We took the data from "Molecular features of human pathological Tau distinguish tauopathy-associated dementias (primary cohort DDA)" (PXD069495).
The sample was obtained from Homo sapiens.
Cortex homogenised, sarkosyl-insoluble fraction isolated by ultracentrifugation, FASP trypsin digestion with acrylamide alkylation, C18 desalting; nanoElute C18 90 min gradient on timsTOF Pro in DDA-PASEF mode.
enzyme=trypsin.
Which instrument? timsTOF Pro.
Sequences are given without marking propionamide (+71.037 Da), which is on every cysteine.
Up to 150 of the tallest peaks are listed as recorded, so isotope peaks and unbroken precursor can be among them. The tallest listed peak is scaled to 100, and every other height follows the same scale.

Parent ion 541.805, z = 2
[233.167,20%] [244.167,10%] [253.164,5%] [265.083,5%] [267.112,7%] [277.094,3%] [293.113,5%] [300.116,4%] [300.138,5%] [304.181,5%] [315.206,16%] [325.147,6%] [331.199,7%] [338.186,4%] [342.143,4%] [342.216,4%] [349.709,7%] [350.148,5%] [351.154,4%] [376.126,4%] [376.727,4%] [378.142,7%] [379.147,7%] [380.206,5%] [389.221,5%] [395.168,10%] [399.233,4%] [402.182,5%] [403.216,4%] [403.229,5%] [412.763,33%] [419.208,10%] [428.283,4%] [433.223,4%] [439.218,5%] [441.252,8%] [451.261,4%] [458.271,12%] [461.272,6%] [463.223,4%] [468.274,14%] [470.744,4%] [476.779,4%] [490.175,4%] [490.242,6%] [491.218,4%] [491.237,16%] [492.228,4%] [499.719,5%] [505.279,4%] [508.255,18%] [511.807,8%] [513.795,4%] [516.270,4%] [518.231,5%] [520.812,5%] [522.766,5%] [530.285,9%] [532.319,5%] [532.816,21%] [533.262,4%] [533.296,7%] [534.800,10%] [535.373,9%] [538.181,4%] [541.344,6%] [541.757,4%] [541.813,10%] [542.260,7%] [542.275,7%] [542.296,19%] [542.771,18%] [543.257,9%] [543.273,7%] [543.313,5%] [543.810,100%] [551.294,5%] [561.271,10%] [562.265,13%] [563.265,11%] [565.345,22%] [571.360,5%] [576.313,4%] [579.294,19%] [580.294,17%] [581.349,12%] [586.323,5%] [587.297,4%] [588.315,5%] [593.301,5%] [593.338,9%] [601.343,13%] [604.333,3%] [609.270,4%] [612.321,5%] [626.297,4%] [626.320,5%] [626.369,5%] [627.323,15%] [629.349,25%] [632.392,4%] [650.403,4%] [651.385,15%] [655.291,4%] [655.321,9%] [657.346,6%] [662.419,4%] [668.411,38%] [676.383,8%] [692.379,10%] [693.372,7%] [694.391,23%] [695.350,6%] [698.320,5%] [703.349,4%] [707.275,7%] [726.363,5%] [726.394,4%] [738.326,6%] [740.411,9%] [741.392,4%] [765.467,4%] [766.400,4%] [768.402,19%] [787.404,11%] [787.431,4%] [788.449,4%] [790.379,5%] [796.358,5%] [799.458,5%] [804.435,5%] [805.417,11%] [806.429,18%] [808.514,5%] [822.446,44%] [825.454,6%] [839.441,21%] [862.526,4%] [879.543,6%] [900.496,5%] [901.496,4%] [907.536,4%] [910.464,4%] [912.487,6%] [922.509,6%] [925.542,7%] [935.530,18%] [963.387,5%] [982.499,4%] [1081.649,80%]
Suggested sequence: FLQEHLAPK (99%)
Modifications: none | Matched intensity: 23% | Cleavages seen: 7 of 8 | Measured neutral mass: 1081.595 Da | Residues the ladder does not order: P8-K9
Peak annotations: 244.167 is y2 | 315.206 is y3 | 428.283 is y4 | 565.345 is y5 | 694.391 is y6 | 822.446 is y7 | 935.530 is y8 | 468.274 is y8^2 | 389.221 is b3 | 655.321 is b5 | 768.402 is b6 | 839.441 is b7 | 676.383 is y6-H2O | 804.435 is y7-H2O | 805.417 is y7-NH3 | 403.216 is y7-NH3^2 | 233.167 is a2 | 627.323 is a5 | 740.411 is a6 | 533.296 is precursor-NH3^2 | 395.168 is int QEH | 508.255 is int LQEH